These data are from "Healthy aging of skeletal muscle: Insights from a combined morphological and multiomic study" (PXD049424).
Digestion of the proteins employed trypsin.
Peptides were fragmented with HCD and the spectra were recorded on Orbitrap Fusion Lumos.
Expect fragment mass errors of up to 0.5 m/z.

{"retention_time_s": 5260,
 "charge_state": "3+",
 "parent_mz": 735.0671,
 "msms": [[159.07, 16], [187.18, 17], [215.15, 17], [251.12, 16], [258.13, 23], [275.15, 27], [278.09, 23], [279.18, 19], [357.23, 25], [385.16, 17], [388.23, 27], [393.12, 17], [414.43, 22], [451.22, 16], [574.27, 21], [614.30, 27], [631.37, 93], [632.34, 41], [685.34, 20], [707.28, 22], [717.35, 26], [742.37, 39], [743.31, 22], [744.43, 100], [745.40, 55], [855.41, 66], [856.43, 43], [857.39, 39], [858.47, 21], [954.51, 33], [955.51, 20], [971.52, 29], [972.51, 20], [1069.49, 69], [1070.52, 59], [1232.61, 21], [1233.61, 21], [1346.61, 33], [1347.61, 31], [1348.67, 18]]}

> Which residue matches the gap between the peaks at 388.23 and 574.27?
Observed difference: 186.04. Matching residue: tryptophan (W). Residue mass: 186.08.

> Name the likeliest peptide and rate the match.
SLIHYAGIVDYNIIGWLQK [firm]

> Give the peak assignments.
159.07 imm(W) | 258.13 y2-NH3 | 275.15 y2 | 388.23 y3 | 451.22 b4 | 574.27 y4 | 614.30 b5 | 631.37 y5 | 632.34 y5 iso1 | 685.34 b6 | 742.37 b7 | 743.31 b7 iso1 | 744.43 y6 | 745.40 y6 iso1 | 855.41 b8 | 856.43 b8 iso1 | 954.51 b9 | 955.51 b9 iso1 | 971.52 y8 | 972.51 y8 iso1 | 1069.49 b10 | 1070.52 b10 iso1 | 1232.61 b11 | 1233.61 b11 iso1 | 1346.61 b12 | 1347.61 b12 iso1

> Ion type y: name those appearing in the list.
y2, y3, y4, y5, y6 and y8.